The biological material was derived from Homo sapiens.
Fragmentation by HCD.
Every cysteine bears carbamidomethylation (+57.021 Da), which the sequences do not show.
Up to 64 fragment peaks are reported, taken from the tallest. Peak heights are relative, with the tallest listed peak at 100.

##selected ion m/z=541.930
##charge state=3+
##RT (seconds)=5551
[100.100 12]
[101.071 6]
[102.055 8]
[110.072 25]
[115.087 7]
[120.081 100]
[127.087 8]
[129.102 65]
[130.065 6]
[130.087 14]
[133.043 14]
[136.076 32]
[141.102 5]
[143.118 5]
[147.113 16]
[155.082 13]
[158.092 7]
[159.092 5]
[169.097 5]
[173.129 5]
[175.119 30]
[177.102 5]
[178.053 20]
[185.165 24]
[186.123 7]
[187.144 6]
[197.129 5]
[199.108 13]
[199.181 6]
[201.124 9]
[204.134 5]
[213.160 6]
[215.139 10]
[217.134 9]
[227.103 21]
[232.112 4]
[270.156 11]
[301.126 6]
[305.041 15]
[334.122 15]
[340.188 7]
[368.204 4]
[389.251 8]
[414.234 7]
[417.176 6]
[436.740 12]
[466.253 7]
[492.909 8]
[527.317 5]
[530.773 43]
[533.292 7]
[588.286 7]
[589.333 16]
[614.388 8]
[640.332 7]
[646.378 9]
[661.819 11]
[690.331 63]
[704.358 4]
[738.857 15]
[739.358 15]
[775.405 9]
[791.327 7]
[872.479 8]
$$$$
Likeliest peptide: FPGFDERADAETLR (99%)
Mods: none
Theoretical neutral mass: 1622.7689 Da
Share of listed intensity explained: 42%
Backbone bonds with an ion: 10 of 13
From protein: Annexin A5 (ANXA5, P08758)
Protein positions: 12-25
Species: Homo sapiens
Neutral mass: 1622.768 Da
Stretches of unproven order: R7-A8, A10-E11, T12-L13
Marked peaks:
ion	m/z
y1	175.119
y3	389.251
y5	589.333
y6	704.358
y8++	466.253
y9++	530.773
y10++	588.286
y11++	661.819
y12++	690.331
y13++	738.857
y13+++	492.909
y1-NH3	158.092
y3-H2O++	186.123
a2	217.134
int. PGFD	417.176
immonium E	102.055
immonium F	120.081
y13++ isotope	739.358